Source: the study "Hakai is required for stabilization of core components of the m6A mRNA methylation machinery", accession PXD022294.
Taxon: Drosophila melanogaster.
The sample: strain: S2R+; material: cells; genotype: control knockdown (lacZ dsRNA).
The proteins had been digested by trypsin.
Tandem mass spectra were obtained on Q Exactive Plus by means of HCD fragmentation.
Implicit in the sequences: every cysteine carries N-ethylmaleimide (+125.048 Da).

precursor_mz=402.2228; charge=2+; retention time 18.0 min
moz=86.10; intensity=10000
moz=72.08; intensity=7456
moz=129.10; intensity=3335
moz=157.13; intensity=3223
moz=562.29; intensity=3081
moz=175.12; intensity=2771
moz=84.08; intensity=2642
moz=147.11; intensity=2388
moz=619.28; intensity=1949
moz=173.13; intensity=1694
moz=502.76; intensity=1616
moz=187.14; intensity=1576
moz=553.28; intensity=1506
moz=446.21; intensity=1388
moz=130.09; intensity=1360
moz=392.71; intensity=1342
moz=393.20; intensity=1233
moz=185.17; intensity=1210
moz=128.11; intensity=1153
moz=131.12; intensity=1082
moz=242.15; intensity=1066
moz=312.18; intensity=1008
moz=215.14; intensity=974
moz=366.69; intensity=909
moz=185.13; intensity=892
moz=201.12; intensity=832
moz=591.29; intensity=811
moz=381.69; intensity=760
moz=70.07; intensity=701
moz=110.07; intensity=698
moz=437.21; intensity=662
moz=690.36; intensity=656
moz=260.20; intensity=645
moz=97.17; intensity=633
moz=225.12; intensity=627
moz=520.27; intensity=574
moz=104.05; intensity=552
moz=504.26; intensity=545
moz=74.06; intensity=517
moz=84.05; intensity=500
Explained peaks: 175.12 y1 +R, 562.29 y5, 690.36 y6 +Q, 242.15 b2 +LQ, 225.12 b2-NH3, 72.08 imm(V), 84.05 imm(Q-NH3), 86.10 imm(L/I)
Shortlist:
#1 LQNSVSR - probable
Modifications: none | Molecular formula: C32H58N12O12 | Bonds covered: 3 of 6 | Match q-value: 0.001 | Organism: Drosophila melanogaster | Residues the ladder does not order: N3-S6